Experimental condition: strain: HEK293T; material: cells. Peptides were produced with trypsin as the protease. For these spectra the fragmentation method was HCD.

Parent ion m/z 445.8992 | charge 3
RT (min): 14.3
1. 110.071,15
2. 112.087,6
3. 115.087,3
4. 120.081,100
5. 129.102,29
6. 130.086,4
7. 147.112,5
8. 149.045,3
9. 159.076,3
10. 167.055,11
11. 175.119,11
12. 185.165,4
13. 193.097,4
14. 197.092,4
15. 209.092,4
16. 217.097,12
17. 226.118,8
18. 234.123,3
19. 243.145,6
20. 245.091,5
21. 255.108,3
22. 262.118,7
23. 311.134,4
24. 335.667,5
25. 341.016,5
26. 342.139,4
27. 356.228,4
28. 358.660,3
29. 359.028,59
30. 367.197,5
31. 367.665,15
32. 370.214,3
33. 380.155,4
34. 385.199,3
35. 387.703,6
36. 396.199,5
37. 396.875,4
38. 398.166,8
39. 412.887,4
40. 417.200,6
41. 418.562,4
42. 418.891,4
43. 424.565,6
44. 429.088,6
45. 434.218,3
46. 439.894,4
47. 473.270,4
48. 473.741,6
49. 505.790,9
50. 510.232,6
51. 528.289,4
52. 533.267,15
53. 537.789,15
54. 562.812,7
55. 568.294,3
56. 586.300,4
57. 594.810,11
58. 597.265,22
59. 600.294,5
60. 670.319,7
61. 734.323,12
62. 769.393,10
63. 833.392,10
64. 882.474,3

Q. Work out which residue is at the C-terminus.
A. Arginine, i.e. R.

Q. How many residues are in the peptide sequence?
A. 11 amino acid residues.

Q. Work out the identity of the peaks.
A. 120.08 immonium F, 597.27 y5, 367.67 y6²⁺, 110.07 immonium H, 537.79 y9²⁺, 533.27 y5-CH4SO, 734.32 y6, 175.12 y1, 594.81 y10²⁺, 833.39 y7, 769.39 y7-CH4SO, 505.79 y9-CH4SO²⁺, 562.81 y10-CH4SO²⁺, 262.12 b2, 243.15 b4-H2O²⁺, 424.57 precursor-CH4SO³⁺, 473.74 y8²⁺, 417.20 y7²⁺, 510.23 y4, 112.09 immonium R-NH3, 245.09 b2-NH3, 335.67 y6-CH4SO²⁺, 356.23 internal NKI, 439.89 precursor-H2O³⁺, 586.30 y10-NH3²⁺, 396.88 y10³⁺, 358.66 y6-H2O²⁺, 385.20 y7-CH4SO²⁺, 370.21 b6²⁺, 882.47 y8-CH4SO, 234.12 a2

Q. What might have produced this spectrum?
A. FNKIVHSSM(ox)TR - 0.99